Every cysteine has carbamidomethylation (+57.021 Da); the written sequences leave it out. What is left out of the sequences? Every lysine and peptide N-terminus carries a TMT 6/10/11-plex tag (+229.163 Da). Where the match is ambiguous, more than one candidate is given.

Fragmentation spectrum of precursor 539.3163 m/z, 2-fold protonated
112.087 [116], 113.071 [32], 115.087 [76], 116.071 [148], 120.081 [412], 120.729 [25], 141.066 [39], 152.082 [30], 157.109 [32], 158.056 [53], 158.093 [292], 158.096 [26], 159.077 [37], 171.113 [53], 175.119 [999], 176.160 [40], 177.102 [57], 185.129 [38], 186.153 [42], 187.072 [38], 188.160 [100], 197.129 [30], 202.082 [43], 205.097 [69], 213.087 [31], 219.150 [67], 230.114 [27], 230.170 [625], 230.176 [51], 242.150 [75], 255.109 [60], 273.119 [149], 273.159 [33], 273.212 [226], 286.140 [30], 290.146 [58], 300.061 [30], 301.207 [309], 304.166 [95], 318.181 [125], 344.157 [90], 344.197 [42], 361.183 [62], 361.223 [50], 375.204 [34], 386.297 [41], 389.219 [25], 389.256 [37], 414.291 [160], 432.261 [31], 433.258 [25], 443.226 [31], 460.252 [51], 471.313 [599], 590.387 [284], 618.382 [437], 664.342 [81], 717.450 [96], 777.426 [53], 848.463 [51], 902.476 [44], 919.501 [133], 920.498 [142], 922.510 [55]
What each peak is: y1 +R 175.119 | y2 +D 290.146 | y3 +A 361.183 | y4 +V 460.252 | y5²⁺ +F 304.166 | y6 +G 664.342 | y7 +L 777.426 | y7²⁺ 389.219 | b1 +A 301.207 | b2 +L 414.291 | b3 +G 471.313 | b4 +F 618.382 | b5 +V 717.450 | y1-H2O 157.109 | y1-NH3 158.093 | y2-NH3 273.119 | y3-NH3 344.157 | y4-NH3 443.226 | a1 273.212 | a2 386.297 | a4 590.387 | internal-AD-CO 159.077 | internal-LG 171.113 | internal-GF-CO 177.102 | internal-AD 187.072 | internal-GF 205.097 | internal-VAD 286.140 | internal-LGF 318.181 | internal-GFVA 375.204 | imm(R-NH3) 112.087 | imm(F) 120.081 | cleaved tag 230.170
Peptide call: ALGFVADR - almost certain
Modifications: only the fixed ones | Elemental formula: C46[13C]4H81N12[15N]O13 | Precursor error: -0.1 ppm | Intensity explained: 77% | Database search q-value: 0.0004

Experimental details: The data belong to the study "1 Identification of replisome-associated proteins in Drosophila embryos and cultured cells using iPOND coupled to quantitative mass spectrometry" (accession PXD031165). Biological source: Drosophila melanogaster. Recorded for this sample: material: whole embryos; time: 3-5 h after egg laying (post-MZT); extract: iPOND streptavidin pull-down of EdU-labelled nascent chromatin; multiplexed conditions: EdU pulse and thymidine chase replicates. For digestion, trypsin was used. MS/MS fragmentation: HCD.